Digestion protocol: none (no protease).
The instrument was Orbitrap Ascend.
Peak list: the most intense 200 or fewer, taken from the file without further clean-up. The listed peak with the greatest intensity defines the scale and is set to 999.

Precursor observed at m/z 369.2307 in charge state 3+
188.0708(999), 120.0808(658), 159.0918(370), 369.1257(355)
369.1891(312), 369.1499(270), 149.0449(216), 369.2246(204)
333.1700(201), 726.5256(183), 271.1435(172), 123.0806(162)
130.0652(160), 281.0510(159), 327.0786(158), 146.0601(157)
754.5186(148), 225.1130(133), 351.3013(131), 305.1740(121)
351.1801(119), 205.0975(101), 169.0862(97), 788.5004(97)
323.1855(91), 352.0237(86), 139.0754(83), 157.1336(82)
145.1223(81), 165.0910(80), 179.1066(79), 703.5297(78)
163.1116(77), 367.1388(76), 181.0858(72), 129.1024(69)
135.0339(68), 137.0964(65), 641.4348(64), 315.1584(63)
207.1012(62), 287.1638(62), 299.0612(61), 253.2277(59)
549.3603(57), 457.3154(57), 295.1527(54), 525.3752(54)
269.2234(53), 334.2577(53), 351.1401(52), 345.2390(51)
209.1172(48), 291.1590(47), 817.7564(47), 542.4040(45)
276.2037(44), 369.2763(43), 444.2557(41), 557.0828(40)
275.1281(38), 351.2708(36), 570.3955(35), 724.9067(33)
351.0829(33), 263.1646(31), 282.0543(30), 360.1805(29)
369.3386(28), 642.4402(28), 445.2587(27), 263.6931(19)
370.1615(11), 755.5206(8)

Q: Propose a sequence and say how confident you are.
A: KSKLIALFW
P(correct): 99%
Other possibilities: none

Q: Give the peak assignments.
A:
mz,ion
120.0808,imm. F
159.0918,imm. W
205.0975,y1
457.3154,b4
542.4040,a5
570.3955,b5
641.4348,b6
642.4402,b6 iso1
726.5256,a7
754.5186,b7
755.5206,b7 iso1